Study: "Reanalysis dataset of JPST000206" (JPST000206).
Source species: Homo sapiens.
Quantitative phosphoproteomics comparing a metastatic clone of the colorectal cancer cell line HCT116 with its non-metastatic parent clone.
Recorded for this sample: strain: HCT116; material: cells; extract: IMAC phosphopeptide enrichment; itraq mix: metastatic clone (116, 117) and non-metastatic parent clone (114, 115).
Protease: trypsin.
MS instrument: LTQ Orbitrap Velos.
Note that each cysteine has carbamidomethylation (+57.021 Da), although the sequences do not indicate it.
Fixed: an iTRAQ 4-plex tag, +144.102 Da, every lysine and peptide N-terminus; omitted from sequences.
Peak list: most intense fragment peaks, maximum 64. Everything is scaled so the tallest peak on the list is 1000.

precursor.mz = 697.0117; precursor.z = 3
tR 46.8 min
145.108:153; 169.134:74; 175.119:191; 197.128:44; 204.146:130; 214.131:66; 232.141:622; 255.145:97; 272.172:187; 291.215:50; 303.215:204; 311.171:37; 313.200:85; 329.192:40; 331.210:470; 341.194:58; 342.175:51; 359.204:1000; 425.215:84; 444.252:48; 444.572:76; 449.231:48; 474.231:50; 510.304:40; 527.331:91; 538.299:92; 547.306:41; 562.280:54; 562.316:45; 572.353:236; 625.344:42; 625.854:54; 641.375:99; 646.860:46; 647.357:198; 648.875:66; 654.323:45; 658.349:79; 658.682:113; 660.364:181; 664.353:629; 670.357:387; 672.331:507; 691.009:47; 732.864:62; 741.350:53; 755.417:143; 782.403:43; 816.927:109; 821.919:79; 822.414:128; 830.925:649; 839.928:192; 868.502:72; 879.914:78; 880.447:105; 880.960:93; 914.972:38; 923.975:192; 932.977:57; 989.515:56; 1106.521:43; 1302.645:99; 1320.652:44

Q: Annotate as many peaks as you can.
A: y1 +R 175.12, y2 +P 272.17, y3 +S 359.20, y4 +D 474.23, y6 +PT 672.33, y15^2+ 879.91, b1 +S 232.14, b2 +V 331.21, b4 +PV 527.33, b5 +N 641.38, b6 +N 755.42, b7 +L 868.50, b10^2+ +PER 625.85, y2-NH3 255.15, y3-H2O 341.19, y3-NH3 342.18, y6-H2O 654.32, y7-H3PO4 741.35, y8-H3PO4^2+ 449.23, y10-H3PO4^2+ 562.28, y13-H3PO4^2+ 732.86, y14-H3PO4^2+ 782.40, y15-H3PO4^2+ 830.93, b2-H2O 313.20, b11-H3PO4^2+ 660.36, b14-H3PO4^2+ 816.93, a1 204.15, a2 303.22, parent-H3PO4^3+ 664.35, parent-H2O^3+ 691.01, int(VP-CO) 169.13, int(VP) 197.13, int(PVN) 311.17, int(PVNN) 425.22, int(PVNNL) 538.30, intact tag 145.11

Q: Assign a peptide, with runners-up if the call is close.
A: SVPVNNLPERS[Phospho]PTDSPR
Confidence in the match: almost certain, 99%

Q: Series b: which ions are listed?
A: b1, b2, b4, b5, b6, b7 and b10.

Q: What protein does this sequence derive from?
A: Centromere protein F (CENPF, P49454), residues 3069 to 3085.

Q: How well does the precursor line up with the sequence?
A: Calc. m/z 697.0114, error +0.5 ppm.